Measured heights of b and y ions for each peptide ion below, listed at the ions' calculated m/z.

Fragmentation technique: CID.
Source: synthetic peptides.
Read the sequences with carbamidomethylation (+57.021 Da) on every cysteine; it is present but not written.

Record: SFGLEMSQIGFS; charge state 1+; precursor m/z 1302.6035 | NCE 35
m=423.22 i=2 (y4)
m=534.26 i=3 (b5)
m=551.28 i=5 (y5)
m=638.31 i=2 (y6)
m=665.30 i=4 (b6)
m=752.33 i=5 (b7)
m=769.35 i=5 (y7)
m=880.39 i=26 (b8)
m=898.40 i=3 (y8)
m=993.47 i=81 (b9)
m=1011.48 i=3 (y9)
m=1050.49 i=19 (b10)
m=1068.50 i=6 (y10)
m=1197.56 i=100 (b11)

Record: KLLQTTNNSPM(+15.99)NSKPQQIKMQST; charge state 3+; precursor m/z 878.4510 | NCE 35
m=354.19 i=1 (y6++)
m=355.27 i=2 (b3)
m=457.26 i=1 (b8++)
m=466.20 i=3 (y4)
m=483.33 i=2 (b4)
m=500.77 i=1 (b9++)
m=530.78 i=1 (y9++)
m=584.38 i=2 (b5)
m=594.29 i=4 (y5)
m=594.82 i=3 (y10++)
m=622.82 i=5 (b11++)
m=685.42 i=2 (b6)
m=707.38 i=2 (y6)
m=723.36 i=9 (b13++)
m=787.40 i=2 (b14++)
m=799.47 i=3 (b7)
m=817.41 i=13 (y14++)
m=835.43 i=6 (y7)
m=860.92 i=100 (y15++)
m=913.51 i=3 (b8)
m=974.96 i=2 (y17++)
m=1000.54 i=8 (b9)
m=1020.53 i=8 (b18++)
m=1025.49 i=4 (y18++)
m=1060.55 i=14 (y9)
m=1076.01 i=10 (y19++)
m=1084.58 i=7 (b19++)
m=1097.59 i=1 (b10)
m=1140.04 i=4 (y20++)
m=1150.10 i=5 (b20++)
m=1188.64 i=2 (y10)
m=1196.58 i=6 (y21++)
m=1214.13 i=1 (b21++)
m=1244.63 i=2 (b11)
m=1253.13 i=3 (y22++)
m=1358.67 i=2 (b12)

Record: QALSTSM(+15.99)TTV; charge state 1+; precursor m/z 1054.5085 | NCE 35
m=467.22 i=24 (y4)
m=501.27 i=12 (b5)
m=554.25 i=26 (y5)
m=655.30 i=29 (y6)
m=735.33 i=12 (b7)
m=742.33 i=100 (y7)
m=836.38 i=44 (b8)
m=855.41 i=56 (y8)
m=926.45 i=4 (y9)
m=937.43 i=79 (b9)